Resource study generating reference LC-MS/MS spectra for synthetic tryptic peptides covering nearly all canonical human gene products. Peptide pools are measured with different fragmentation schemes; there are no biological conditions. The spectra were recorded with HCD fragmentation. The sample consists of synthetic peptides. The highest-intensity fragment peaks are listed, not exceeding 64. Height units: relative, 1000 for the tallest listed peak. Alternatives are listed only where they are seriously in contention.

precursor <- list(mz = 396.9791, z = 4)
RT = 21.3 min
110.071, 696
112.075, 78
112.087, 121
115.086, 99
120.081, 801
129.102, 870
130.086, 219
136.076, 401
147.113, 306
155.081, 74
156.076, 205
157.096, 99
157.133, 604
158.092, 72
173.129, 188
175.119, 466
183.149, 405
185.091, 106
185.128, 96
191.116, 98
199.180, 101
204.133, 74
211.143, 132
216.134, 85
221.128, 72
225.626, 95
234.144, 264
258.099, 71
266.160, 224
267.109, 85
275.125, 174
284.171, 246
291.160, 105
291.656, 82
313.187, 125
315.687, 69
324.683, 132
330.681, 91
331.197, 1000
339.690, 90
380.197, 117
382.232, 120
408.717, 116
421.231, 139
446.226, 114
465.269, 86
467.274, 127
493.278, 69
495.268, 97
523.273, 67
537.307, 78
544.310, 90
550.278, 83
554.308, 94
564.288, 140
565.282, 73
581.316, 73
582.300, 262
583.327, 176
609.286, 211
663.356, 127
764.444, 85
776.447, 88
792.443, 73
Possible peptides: {"QQRVSPILLEHHK": "confident, 99%"}
Modified residues: none
Precursor error: -1.5 ppm
Intensity explained: 34%
Bond coverage: 7 of 12
Measured neutral mass: 1583.887 Da
Annotation:
110.071, 696 <immonium H>
112.075, 78 <none>
112.087, 121 <immonium R-NH3>
115.086, 99 <none>
120.081, 801 <none>
129.102, 870 <y1-H2O>
130.086, 219 <y1-NH3>
136.076, 401 <none>
147.113, 306 <y1>
155.081, 74 <none>
156.076, 205 <none>
157.096, 99 <none>
157.133, 604 <none>
158.092, 72 <none>
173.129, 188 <none>
175.119, 466 <none>
183.149, 405 <none>
185.091, 106 <none>
185.128, 96 <none>
191.116, 98 <none>
199.180, 101 <none>
204.133, 74 <none>
211.143, 132 <none>
216.134, 85 <none>
221.128, 72 <none>
225.626, 95 <none>
234.144, 264 <none>
258.099, 71 <none>
266.160, 224 <y2-H2O>
267.109, 85 <none>
275.125, 174 <none>
284.171, 246 <y2>
291.160, 105 <b5-H2O^2>
291.656, 82 <b5-NH3^2>
313.187, 125 <none>
315.687, 69 <none>
324.683, 132 <none>
330.681, 91 <none>
331.197, 1000 <none>
339.690, 90 <b6-H2O^2>
380.197, 117 <none>
382.232, 120 <none>
408.717, 116 <none>
421.231, 139 <y3>
446.226, 114 <none>
465.269, 86 <none>
467.274, 127 <none>
493.278, 69 <internal LLEH>
495.268, 97 <b4-NH3>
523.273, 67 <none>
537.307, 78 <y9^2>
544.310, 90 <none>
550.278, 83 <y4>
554.308, 94 <none>
564.288, 140 <none>
565.282, 73 <none>
581.316, 73 <b5-H2O>
582.300, 262 <b5-NH3>
583.327, 176 <none>
609.286, 211 <none>
663.356, 127 <y5>
764.444, 85 <none>
776.447, 88 <y6>
792.443, 73 <b7-NH3>